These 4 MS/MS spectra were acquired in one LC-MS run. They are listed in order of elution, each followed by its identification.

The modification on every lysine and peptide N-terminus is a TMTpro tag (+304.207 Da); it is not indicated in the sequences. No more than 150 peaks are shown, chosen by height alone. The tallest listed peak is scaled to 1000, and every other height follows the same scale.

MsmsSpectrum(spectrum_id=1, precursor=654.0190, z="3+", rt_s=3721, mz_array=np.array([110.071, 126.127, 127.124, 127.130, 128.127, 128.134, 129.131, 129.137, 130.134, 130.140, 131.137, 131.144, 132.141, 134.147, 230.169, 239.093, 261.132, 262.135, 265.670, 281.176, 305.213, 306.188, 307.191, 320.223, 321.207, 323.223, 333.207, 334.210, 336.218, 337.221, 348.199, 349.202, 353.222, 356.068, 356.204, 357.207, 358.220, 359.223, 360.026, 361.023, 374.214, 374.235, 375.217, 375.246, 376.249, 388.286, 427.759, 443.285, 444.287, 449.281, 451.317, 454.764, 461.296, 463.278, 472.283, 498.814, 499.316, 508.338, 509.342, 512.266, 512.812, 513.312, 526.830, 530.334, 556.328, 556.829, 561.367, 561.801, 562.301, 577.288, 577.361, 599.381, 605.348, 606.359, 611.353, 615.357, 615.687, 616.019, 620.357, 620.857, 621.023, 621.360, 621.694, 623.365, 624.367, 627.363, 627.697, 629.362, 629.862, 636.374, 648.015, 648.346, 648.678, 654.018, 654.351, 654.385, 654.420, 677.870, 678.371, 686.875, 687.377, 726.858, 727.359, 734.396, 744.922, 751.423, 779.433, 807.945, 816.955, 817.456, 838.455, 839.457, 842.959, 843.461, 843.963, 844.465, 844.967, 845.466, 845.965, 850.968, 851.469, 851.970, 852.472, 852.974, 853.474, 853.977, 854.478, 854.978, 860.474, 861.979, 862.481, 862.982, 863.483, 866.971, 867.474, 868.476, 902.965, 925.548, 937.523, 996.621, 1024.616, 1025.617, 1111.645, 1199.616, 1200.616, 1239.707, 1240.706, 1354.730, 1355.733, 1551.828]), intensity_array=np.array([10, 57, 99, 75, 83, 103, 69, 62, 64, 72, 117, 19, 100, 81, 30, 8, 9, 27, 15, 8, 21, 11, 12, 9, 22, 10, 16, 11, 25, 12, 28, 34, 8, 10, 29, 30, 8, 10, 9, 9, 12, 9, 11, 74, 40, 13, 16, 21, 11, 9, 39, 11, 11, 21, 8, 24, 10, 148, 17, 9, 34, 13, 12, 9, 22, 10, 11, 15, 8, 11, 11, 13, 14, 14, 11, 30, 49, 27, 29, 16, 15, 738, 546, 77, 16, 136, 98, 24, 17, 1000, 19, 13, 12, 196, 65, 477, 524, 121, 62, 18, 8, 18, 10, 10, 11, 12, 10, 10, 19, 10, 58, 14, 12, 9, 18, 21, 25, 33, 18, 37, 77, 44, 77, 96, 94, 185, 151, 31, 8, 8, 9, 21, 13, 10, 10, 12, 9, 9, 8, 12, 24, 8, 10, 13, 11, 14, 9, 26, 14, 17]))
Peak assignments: 451.317 is y1+, 508.338 is y2+, 623.365 is y3+, 751.423 is y4+, 937.523 is y6+, 744.922 is y11++, 512.266 is b6++, 561.801 is b7++, 726.858 is b10++, 734.396 is y4-NH3+, 530.334 is b2-H3PO4+, 265.670 is b2-H3PO4++, 427.759 is b5-H3PO4++, 925.548 is b6-H3PO4+, 463.278 is b6-H3PO4++, 1024.616 is b7-H3PO4+, 512.812 is b7-H3PO4++, 1111.645 is b8-H3PO4+, 556.328 is b8-H3PO4++, 1239.707 is b9-H3PO4+, 620.357 is b9-H3PO4++, 1354.730 is b10-H3PO4+, 677.870 is b10-H3PO4++, 621.360 is prec-H3PO4+++, 648.015 is prec-H2O+++, 654.018 is prec+++, 305.213 is tag ion, 126.127 is tag reporter, 127.124 is tag reporter, 127.130 is tag reporter, 128.127 is tag reporter, 128.134 is tag reporter, 129.131 is tag reporter, 129.137 is tag reporter, 130.134 is tag reporter, 130.140 is tag reporter, 131.137 is tag reporter, 131.144 is tag reporter, 132.141 is tag reporter, 134.147 is tag reporter, 509.342 is y2+ 13C, 513.312 is b7-H3PO4++ 13C, 556.829 is b8-H3PO4++ 13C, 562.301 is b7++ 13C, 620.857 is b9-H3PO4++ 13C, 621.694 is prec-H3PO4+++ 13C, 624.367 is y3+ 13C, 648.346 is prec-H2O+++ 13C, 648.678 is prec-H2O+++ 13C2, 654.351 is prec+++ 13C, 678.371 is b10-H3PO4++ 13C, 727.359 is b10++ 13C, 1025.617 is b7-H3PO4+ 13C, 1240.706 is b9-H3PO4+ 13C, 1355.733 is b10-H3PO4+ 13C
Assignment: S[+79.9663]RPLNAVSQDGK
Match confidence: 95%
Alternative assignments: none
Calculated mass: 1959.0436 Da
Residues whose order the peaks leave open: R2-A6

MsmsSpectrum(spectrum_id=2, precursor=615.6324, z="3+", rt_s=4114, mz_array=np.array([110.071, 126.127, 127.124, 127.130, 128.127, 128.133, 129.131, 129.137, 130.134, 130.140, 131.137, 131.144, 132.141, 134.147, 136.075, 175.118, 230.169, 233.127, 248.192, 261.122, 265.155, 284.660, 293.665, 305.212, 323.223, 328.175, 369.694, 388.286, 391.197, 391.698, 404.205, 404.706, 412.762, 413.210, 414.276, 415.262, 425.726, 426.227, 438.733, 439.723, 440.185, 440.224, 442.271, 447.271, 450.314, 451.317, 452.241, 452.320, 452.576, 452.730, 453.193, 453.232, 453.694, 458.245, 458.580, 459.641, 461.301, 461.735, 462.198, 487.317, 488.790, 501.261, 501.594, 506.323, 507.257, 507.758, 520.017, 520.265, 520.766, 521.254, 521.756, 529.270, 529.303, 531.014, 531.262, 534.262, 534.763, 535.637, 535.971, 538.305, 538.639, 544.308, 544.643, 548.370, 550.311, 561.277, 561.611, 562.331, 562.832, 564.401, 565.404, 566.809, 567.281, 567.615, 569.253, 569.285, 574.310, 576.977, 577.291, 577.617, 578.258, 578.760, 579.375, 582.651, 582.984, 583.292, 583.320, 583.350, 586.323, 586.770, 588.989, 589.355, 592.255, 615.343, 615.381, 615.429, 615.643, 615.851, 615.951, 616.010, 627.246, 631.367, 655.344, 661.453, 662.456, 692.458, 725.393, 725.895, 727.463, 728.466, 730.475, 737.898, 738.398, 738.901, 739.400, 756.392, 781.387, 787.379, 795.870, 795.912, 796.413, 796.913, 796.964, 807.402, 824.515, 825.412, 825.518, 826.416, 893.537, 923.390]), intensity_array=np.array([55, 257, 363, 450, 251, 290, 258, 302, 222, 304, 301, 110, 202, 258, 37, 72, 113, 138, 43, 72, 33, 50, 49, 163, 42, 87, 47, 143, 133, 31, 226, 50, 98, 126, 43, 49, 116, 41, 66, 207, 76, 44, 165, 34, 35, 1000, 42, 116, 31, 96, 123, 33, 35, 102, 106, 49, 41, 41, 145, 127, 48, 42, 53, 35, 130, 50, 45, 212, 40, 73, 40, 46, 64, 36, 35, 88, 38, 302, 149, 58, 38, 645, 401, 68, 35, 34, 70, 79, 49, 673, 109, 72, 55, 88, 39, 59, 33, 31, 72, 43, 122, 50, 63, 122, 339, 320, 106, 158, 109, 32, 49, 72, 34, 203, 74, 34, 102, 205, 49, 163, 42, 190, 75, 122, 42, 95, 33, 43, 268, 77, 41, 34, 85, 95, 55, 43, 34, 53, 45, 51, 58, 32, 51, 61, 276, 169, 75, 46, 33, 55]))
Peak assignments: 451.317 is y1+, 564.401 is y2+, 727.463 is y3+, 824.515 is y4+, 412.762 is y4++, 442.271 is b1+, 529.303 is b2+, 265.155 is b2++, 586.323 is b3+, 293.665 is b3++, 893.537 is y5-H3PO4+, 447.271 is y5-H3PO4++, 284.660 is b3-H2O++, 655.344 is b4-H3PO4+, 328.175 is b4-H3PO4++, 756.392 is b5-H3PO4+, 923.390 is b6-H3PO4+, 462.198 is b6-H3PO4++, 592.255 is b8-H3PO4++, 414.276 is a1+, 110.071 is H immonium, 136.075 is Y immonium, 305.212 is tag ion, 126.127 is tag reporter, 127.124 is tag reporter, 127.130 is tag reporter, 128.127 is tag reporter, 128.133 is tag reporter, 129.131 is tag reporter, 129.137 is tag reporter, 130.134 is tag reporter, 130.140 is tag reporter, 131.137 is tag reporter, 131.144 is tag reporter, 132.141 is tag reporter, 134.147 is tag reporter, 452.320 is y1+ 13C, 565.404 is y2+ 13C, 728.466 is y3+ 13C, 825.518 is y4+ 13C
Assignment: HSGS[+79.9663]TS[+79.9663]PYLK
Match confidence: 95%
Alternative assignments: none
Calculated mass: 1843.8768 Da
Residues whose order the peaks leave open: S4-S6

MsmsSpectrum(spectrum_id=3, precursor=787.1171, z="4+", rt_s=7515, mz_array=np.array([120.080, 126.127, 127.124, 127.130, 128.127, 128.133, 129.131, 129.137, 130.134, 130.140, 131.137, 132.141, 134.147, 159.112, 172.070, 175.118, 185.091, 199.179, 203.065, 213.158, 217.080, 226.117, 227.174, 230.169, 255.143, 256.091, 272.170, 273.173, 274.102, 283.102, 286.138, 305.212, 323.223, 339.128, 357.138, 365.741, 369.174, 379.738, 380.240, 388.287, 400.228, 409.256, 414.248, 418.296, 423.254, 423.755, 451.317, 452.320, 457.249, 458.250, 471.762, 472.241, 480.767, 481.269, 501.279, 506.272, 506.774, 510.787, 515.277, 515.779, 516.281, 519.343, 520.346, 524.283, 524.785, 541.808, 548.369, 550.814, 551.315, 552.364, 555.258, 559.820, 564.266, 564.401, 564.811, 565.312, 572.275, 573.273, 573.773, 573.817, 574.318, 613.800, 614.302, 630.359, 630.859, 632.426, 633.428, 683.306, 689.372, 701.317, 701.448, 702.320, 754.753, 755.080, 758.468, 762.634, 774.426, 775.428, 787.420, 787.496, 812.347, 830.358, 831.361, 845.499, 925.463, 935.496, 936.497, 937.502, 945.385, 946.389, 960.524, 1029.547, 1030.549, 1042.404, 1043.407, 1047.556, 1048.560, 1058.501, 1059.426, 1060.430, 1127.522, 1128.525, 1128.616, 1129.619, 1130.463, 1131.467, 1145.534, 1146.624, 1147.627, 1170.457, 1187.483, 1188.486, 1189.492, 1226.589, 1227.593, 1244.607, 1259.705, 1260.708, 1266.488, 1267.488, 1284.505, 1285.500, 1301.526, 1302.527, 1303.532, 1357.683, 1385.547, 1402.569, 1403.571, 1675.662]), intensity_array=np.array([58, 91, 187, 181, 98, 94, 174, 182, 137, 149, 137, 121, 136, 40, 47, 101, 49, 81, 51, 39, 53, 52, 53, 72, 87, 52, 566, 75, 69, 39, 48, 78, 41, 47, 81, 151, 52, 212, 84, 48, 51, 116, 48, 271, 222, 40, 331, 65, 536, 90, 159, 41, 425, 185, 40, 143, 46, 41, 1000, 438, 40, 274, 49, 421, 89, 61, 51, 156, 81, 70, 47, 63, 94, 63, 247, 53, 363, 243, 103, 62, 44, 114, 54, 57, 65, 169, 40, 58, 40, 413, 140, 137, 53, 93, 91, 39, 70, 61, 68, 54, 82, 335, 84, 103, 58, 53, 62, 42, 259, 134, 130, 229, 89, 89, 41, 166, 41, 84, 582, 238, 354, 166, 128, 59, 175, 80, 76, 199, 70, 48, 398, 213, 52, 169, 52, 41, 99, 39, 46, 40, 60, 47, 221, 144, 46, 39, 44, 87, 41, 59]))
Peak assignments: 175.118 is y1+, 272.170 is y2+, 400.228 is y3+, 457.249 is y4+, 572.275 is y5+, 701.317 is y6+, 830.358 is y7+, 945.385 is y8+, 1059.426 is y9+, 1130.463 is y10+, 1187.483 is y11+, 1301.526 is y12+, 1402.569 is y13+, 1675.662 is y16+, 418.296 is b1+, 519.343 is b2+, 632.426 is b3+, 1058.501 is b7+, 1145.534 is b8+, 1244.607 is b9+, 1357.683 is b10+, 255.143 is y2-NH3+, 683.306 is y6-H2O+, 812.347 is y7-H2O+, 1042.404 is y9-NH3+, 1170.457 is y11-NH3+, 1284.505 is y12-NH3+, 1385.547 is y13-NH3+, 701.448 is b4-H3PO4+, 758.468 is b5-H3PO4+, 845.499 is b6-H3PO4+, 925.463 is b6-H2O+, 960.524 is b7-H3PO4+, 1047.556 is b8-H3PO4+, 1127.522 is b8-H2O+, 1146.624 is b9-H3PO4+, 1226.589 is b9-H2O+, 1259.705 is b10-H3PO4+, 172.070 is internal NG, 199.179 is internal IL-CO, 203.065 is internal SD, 213.158 is internal VI, 217.080 is internal DT, 226.117 is internal QP, 227.174 is internal IL, 256.091 is internal GDT-H2O, 274.102 is internal GDT, 286.138 is internal LGD, 305.212 is tag ion, 126.127 is tag reporter, 127.124 is tag reporter, 127.130 is tag reporter, 128.127 is tag reporter, 128.133 is tag reporter, 129.131 is tag reporter, 129.137 is tag reporter, 130.134 is tag reporter, 130.140 is tag reporter, 131.137 is tag reporter, 132.141 is tag reporter, 134.147 is tag reporter, 273.173 is y2+ 13C, 458.250 is y4+ 13C, 520.346 is b2+ 13C, 633.428 is b3+ 13C, 702.320 is y6+ 13C, 831.361 is y7+ 13C, 946.389 is y8+ 13C, 1043.407 is y9-NH3+ 13C, 1048.560 is b8-H3PO4+ 13C, 1060.430 is y9+ 13C, 1128.525 is b8-H2O+ 13C, 1131.467 is y10+ 13C, 1147.627 is b9-H3PO4+ 13C, 1188.486 is y11+ 13C, 1189.492 is y11+ 13C2, 1227.593 is b9-H2O+ 13C, 1260.708 is b10-H3PO4+ 13C, 1285.500 is y12-NH3+ 13C, 1302.527 is y12+ 13C, 1303.532 is y12+ 13C2, 1403.571 is y13+ 13C
Assignment: LTLS[+79.9663]GSDSVILGDTTNGANDEEDGQPR
Match confidence: 98%
Alternative assignments: none
Calculated mass: 3144.4421 Da
Residues whose order the peaks leave open: S4-D7, G12-T14

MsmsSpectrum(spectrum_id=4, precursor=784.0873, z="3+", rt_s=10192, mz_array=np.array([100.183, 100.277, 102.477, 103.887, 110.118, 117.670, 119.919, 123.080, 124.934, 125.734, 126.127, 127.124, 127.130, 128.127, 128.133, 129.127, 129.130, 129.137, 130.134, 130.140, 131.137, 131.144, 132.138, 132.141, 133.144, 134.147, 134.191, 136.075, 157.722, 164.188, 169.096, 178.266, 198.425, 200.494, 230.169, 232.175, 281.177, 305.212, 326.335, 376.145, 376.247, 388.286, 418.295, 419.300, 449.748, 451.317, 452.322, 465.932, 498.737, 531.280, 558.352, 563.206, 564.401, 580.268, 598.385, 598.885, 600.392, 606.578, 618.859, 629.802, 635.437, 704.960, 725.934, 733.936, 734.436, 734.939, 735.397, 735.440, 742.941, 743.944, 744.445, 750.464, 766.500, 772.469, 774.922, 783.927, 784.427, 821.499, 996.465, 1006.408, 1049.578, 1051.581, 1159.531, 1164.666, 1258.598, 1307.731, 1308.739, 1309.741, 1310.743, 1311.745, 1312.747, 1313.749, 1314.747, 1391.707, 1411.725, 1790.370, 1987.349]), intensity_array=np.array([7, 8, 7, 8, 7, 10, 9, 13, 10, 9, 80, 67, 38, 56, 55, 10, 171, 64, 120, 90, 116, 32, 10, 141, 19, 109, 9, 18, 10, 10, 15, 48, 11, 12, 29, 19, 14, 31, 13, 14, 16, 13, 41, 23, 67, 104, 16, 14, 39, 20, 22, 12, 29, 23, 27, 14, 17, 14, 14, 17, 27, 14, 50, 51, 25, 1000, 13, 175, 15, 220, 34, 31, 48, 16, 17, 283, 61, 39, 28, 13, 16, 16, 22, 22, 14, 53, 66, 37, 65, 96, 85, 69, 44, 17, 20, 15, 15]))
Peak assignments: 451.317 is y1+, 564.401 is y2+, 635.437 is y3+, 750.464 is y4+, 821.499 is y5+, 376.247 is b1+, 996.465 is b6+, 1159.531 is b7+, 1258.598 is b8+, 558.352 is b3-H3PO4+, 136.075 is Y immonium, 305.212 is tag ion, 126.127 is tag reporter, 127.124 is tag reporter, 127.130 is tag reporter, 128.127 is tag reporter, 128.133 is tag reporter, 129.127 is tag reporter, 129.130 is tag reporter, 129.137 is tag reporter, 130.134 is tag reporter, 130.140 is tag reporter, 131.137 is tag reporter, 131.144 is tag reporter, 132.138 is tag reporter, 132.141 is tag reporter, 133.144 is tag reporter, 134.147 is tag reporter, 452.322 is y1+ 13C
Assignment: ALS[+79.9663]PQDYVATVADALK
Match confidence: 85%
Alternative assignments: none of these (15%)
Calculated mass: 2349.2478 Da
Residues whose order the peaks leave open: L2-D6, A9-V11

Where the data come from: Protease used: trypsin. Ions fragmented via HCD.